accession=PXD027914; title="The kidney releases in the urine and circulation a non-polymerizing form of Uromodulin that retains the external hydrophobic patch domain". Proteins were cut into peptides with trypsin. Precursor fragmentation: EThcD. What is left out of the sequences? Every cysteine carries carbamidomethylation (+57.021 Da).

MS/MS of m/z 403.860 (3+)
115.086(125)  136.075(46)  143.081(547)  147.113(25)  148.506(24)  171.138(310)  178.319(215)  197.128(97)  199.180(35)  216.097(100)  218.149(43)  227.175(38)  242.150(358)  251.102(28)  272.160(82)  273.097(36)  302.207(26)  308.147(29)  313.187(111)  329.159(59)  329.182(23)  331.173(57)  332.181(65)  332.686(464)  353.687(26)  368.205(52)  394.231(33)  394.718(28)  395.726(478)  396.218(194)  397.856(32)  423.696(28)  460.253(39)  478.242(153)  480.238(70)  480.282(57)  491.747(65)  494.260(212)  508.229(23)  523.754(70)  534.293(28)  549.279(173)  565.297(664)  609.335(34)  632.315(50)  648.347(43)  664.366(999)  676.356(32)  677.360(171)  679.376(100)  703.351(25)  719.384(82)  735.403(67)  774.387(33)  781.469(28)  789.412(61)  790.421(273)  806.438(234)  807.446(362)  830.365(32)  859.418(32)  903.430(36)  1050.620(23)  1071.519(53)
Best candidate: YSLNHAAEAPH
Match confidence: strong
Modifications: none
Backbone bonds with an ion: 8 of 10
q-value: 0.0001
Observed mass: 1208.558 Da
Residues the ladder does not order: N4-H5, A9-P10
Fragment assignments: 136.075 (Imm-Y) | 251.102 (b2+) | 308.147 (z3+) | 397.856 (parent-H2O+++) | 423.696 (y8++) | 480.238 (y9++) | 508.229 (z5+) | 523.754 (y10++) | 632.315 (c5+) | 703.351 (c6+) | 774.387 (c7+) | 830.365 (z8+) | 903.430 (c8+) | 1071.519 (c10+)
Probably mixed in: AAVAFEAK, charge 2, m/z 403.72; its peaks: 143.081 (b2+) | 147.113 (y1+) | 218.149 (y2+) | 242.150 (b3+) | 313.187 (b4+) | 460.253 (b5+) | 494.260 (y4+) | 565.297 (y5+) | 664.366 (y6+) | 735.403 (y7+)